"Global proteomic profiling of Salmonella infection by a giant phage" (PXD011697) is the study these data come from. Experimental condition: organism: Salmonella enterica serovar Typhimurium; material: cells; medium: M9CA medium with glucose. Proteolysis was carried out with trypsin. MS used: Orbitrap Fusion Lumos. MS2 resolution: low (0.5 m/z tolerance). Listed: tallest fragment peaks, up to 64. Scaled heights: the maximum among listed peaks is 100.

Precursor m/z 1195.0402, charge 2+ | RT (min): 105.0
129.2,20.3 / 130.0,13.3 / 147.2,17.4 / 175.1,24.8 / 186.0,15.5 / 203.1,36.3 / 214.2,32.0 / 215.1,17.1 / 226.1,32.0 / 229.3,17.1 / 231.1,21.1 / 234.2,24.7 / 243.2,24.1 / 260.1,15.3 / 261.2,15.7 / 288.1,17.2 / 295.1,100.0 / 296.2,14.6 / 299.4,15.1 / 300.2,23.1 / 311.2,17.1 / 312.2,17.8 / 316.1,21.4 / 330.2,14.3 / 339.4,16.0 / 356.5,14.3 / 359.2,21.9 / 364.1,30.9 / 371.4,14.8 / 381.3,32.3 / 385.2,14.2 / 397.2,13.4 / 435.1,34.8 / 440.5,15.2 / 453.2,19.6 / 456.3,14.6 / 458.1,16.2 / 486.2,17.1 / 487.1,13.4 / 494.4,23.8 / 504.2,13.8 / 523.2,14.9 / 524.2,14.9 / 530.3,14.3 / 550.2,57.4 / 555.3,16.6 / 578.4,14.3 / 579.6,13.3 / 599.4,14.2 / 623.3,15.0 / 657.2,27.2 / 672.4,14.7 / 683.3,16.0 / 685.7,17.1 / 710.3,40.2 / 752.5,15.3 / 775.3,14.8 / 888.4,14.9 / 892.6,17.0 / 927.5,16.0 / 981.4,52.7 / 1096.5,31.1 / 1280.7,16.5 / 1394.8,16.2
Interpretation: M[+15.9949]M[+15.9949]C[+57.0215]ADPQLNSLDGTLSELFSK (good, 90%)
Elemental formula: C99H161N25O37S3 | Theoretical neutral mass: 2388.0647 Da | Precursor error: +0.5 ppm
Fragment annotation:
129.2: y1-H2O
147.2: y1
234.2: y2
295.1: b2
381.3: y3
494.4: y4
623.3: y5 or b5-H2O
710.3: y6
981.4: y9
1096.5: y10